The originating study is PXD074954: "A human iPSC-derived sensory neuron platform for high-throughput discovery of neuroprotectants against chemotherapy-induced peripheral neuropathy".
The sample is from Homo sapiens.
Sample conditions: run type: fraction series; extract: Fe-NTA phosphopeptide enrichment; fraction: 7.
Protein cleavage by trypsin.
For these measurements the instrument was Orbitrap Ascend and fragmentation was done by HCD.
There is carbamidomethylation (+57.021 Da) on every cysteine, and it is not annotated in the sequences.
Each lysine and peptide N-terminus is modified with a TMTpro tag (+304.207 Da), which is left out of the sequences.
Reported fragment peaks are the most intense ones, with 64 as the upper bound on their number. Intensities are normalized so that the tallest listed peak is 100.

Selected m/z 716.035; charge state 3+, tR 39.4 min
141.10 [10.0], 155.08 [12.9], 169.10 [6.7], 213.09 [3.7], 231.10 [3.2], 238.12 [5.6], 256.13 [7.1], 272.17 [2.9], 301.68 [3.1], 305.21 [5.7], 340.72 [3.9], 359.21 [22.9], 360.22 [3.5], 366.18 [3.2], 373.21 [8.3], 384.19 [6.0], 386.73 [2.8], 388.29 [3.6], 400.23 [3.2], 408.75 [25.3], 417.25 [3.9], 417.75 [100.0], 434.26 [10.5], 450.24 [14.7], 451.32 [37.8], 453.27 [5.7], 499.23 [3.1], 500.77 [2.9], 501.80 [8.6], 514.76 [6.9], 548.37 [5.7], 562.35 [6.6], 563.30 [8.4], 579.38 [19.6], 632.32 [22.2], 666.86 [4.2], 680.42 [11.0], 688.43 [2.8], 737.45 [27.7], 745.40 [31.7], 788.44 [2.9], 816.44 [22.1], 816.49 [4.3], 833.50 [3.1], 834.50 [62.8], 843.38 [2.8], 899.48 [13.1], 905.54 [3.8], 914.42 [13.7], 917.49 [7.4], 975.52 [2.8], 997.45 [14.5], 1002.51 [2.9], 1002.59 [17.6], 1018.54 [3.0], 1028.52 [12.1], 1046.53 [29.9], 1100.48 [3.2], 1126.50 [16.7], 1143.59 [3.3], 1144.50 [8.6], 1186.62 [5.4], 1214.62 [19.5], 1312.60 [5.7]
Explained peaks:
- 141.10: int PA-CO
- 155.08: int PG
- 169.10: int PA
- 213.09: int TE-H2O
- 231.10: int TE
- 238.12: int PGT-H2O
- 256.13: int PGT
- 305.21: cleaved tag
- 340.72: y(3)^2
- 360.22: y(4)-H2O^2
- 384.19: int PGTQ
- 408.75: y(5)-H2O^2
- 417.75: y(5)^2
- 434.26: b(1)
- 451.32: y(1)
- 453.27: y(6)^2
- 501.80: y(7)^2
- 562.35: y(2)-NH3
- 563.30: b(2)
- 579.38: y(2)
- 632.32: b(3)-H3PO4
- 680.42: y(3)
- 737.45: y(4)
- 745.40: b(4)-H3PO4
- 816.44: b(5)-H3PO4
- 816.49: y(5)-H2O
- 834.50: y(5)
- 843.38: b(4)
- 905.54: y(6)
- 914.42: b(5)
- 917.49: b(6)-H3PO4
- 997.45: b(6)-H2O
- 1002.59: y(7)
- 1046.53: b(7)-H3PO4
- 1126.50: b(7)-H2O
- 1143.59: b(8)-H3PO4
- 1144.50: b(7)
- 1214.62: b(9)-H3PO4
- 1312.60: b(9)
Suggested sequence: EES[Phospho]LATEPAPGTQK (almost certain)
Mods: phosphorylation on S3 | Elemental formula: C77[13C]14H151N18[15N]4O34P | Bonds covered: 11 of 13 | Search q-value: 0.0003 | Measured neutral mass: 2145.083 Da